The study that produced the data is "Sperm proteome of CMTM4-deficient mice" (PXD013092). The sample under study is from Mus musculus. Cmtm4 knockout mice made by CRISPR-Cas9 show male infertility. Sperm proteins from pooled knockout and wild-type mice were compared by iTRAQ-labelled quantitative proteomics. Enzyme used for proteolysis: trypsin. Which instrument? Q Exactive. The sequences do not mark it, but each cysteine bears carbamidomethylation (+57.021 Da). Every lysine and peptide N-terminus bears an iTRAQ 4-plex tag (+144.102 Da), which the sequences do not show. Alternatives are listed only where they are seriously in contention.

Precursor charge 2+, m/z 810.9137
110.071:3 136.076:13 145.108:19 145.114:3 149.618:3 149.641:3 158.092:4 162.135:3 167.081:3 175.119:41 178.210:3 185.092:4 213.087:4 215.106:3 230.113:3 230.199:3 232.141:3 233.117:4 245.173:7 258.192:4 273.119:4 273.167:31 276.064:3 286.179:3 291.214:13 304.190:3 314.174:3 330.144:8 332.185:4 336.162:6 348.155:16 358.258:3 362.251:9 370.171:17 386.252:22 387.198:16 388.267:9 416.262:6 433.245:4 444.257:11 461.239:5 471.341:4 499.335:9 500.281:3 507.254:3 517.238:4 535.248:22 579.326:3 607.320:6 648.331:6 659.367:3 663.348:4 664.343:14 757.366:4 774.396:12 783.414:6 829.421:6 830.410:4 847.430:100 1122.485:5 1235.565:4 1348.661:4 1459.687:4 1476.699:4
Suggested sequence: QLICDPSYIPDR
Match confidence: almost certain
PTMs: only the fixed ones
Molecular formula: C68[13C]3H113N18[15N]O22S
Calculated monoisotopic mass: 1619.8099 Da
Bond coverage: 9 of 11
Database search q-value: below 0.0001
Species: Mus musculus
Precursor neutral mass: 1619.813 Da
Residues the ladder does not order: P6-S7, P10-D11
Ion assignments:
immonium Y 136.076
intact tag 145.108
y1-NH3 158.092
PS-H2O internal 167.081
y1 175.119
PS internal 185.092
DP internal 213.087
a1 245.173
y2-NH3 273.119
b1 273.167
CD internal 276.064
PSY-H2O internal 330.144
PSY internal 348.155
a2 358.258
y3-NH3 370.171
b2 386.252
y3 387.198
PSYI internal 461.239
a3 471.341
b3 499.335
y4 500.281
b4 659.367
y5 663.348
b5-NH3 757.366
b5 774.396
y7-H2O 829.421
y7-NH3 830.410
y7 847.430
y9 1122.485
y10 1235.565
y11 1348.661